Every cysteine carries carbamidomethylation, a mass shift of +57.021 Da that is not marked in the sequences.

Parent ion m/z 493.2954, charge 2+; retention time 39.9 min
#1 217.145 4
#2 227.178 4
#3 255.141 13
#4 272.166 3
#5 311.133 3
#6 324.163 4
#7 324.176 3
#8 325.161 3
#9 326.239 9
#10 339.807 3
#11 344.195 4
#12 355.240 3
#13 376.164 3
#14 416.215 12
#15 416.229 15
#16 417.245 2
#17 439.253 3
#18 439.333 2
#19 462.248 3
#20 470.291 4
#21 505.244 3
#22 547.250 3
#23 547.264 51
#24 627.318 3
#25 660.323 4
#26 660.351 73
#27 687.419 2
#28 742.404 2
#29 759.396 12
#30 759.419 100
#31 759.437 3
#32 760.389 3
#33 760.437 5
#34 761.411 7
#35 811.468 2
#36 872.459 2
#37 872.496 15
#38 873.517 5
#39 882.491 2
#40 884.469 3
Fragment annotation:
272.166  y2
416.229  y4
547.264  y5
660.351  y6
759.419  y7
872.496  y8
227.178  b2
326.239  b3
439.333  b4
811.468  b8
255.141  y2-NH3
742.404  y7-NH3
Best candidate: IIVIMGSPR
Match confidence: 99%
PTMs: none | Elemental formula: C44H80N12O11S | Precursor mass error: -2.8 ppm | Share of listed intensity explained: 72% | Backbone bonds with an ion: 7 of 8 | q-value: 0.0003 | Protein: Iron-sulfur flavoprotein (NEF87_004635, A0ABY6HY48) | Organism: Candidatus Lokiarchaeum

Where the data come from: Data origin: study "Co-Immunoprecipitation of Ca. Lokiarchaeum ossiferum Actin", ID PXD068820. Species sampled: Candidatus Lokiarchaeum ossiferum. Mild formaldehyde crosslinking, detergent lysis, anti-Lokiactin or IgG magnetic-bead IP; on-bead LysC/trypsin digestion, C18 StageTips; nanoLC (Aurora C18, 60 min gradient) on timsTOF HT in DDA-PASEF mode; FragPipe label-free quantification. Experimental condition: material: formaldehyde-crosslinked cell lysate; treatment: anti-Lokiactin antibody pull-down; extract: immunoprecipitation, on-bead digest. Cleavage enzyme: trypsin. The mass spectrometer was timsTOF HT.